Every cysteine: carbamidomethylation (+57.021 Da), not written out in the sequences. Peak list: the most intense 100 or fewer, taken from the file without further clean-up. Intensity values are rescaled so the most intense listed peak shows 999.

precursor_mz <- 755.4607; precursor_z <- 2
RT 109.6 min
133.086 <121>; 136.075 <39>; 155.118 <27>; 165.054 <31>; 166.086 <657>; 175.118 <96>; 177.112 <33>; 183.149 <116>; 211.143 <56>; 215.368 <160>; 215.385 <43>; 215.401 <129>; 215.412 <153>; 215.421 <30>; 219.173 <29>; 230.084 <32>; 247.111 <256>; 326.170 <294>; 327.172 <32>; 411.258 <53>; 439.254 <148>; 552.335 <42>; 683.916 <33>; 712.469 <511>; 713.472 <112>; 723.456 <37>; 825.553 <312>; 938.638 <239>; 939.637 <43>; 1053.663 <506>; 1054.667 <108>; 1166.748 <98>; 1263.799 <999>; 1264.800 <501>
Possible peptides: {"VM(ox)PLDILPTLLLR": 0.99}
Modifications: oxidation on M2
Molecular formula: C70H124N16O18S
Monoisotopic mass: 1508.9000 Da
Explained intensity: 74%
Observed mass: 1508.907 Da
Fragment ions: y1 175.118, y6 712.469, y7 825.553, y8 938.638, y9 1053.663, y10 1166.748, y11 1263.799, b2 247.111, precursor-CH4SO(2+) 723.456, internal PL-CO 183.149, internal PL 211.143, internal PLD 326.170, internal PLDI 439.254, internal PLDIL 552.335, internal PLD iso1 327.172, y6 iso1 713.472, y8 iso1 939.637, y9 iso1 1054.667, y11 iso1 1264.800

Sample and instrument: The digest was prepared with trypsin. The instrument used was Q Exactive.